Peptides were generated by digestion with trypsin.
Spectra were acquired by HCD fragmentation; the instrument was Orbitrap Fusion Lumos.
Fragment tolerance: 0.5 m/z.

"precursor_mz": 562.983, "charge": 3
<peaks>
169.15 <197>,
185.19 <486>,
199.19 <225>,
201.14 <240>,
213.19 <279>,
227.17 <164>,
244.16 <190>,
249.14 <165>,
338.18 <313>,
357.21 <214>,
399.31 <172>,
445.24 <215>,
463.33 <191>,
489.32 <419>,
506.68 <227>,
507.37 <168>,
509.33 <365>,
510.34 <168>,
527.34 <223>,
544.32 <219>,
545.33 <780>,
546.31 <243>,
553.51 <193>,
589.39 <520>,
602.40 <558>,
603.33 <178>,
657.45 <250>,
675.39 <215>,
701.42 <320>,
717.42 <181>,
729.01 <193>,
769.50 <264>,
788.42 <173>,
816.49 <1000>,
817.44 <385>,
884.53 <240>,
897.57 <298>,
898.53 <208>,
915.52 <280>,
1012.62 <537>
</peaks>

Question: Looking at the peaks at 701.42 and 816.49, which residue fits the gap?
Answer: The distance between the peaks is 115.07, which fits the residue mass of aspartate (D), 115.03.

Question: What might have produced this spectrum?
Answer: VLLTM[Oxidation]TPVDVINEVK (almost certain)

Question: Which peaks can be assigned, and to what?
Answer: 489.32 y4+; 602.40 y5+; 701.42 y6+; 816.49 y7+; 915.52 y8+; 1012.62 y9+; 506.68 y9++; 213.19 b2+; 675.39 b6+; 338.18 b6++; 357.21 y3-H2O+; 897.57 y8-H2O+; 729.01 y13-H2O++; 185.19 a2+; 399.31 a4+; 603.33 y5+ isotope; 817.44 y7+ isotope; 898.53 y8-H2O+ isotope